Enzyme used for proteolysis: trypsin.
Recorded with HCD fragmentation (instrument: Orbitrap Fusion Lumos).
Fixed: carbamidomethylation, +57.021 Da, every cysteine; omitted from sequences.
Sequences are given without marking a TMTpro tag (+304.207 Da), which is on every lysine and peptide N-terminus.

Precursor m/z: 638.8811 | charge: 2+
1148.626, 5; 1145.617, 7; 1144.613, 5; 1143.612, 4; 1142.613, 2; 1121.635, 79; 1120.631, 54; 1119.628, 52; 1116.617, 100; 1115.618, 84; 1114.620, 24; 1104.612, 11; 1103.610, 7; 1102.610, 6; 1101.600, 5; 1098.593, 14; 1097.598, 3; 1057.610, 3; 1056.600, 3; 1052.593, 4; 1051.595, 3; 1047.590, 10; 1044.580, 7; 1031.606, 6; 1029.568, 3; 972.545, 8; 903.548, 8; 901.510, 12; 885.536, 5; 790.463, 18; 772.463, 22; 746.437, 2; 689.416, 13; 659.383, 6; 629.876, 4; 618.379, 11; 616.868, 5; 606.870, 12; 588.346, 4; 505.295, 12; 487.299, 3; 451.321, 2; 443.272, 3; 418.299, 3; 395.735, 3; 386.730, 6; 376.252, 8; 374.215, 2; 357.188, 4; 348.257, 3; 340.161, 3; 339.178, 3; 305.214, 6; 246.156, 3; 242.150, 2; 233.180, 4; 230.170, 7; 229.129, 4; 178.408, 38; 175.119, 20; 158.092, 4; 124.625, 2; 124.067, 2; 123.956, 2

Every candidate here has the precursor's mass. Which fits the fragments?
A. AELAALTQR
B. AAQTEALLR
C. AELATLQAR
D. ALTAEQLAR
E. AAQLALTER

Answer: C
Matched b and y ions: 10 for A, 3 for B, 15 for C, 7 for D and 3 for E.

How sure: 99%
Matched peaks: y1 = 175.12; y2 = 246.16; y3 = 374.22; y4 = 487.30; y5 = 588.35; y6 = 659.38; y7 = 772.46; y8 = 901.51; b1 = 376.25; b2 = 505.30; b3 = 618.38; b4 = 689.42; b5 = 790.46; b6 = 903.55; b7 = 1031.61; y1-NH3 = 158.09; y2-NH3 = 229.13; y3-NH3 = 357.19; b6-H2O = 885.54; a1 = 348.26; parent-H2O(2+) = 629.88; tag ion = 305.21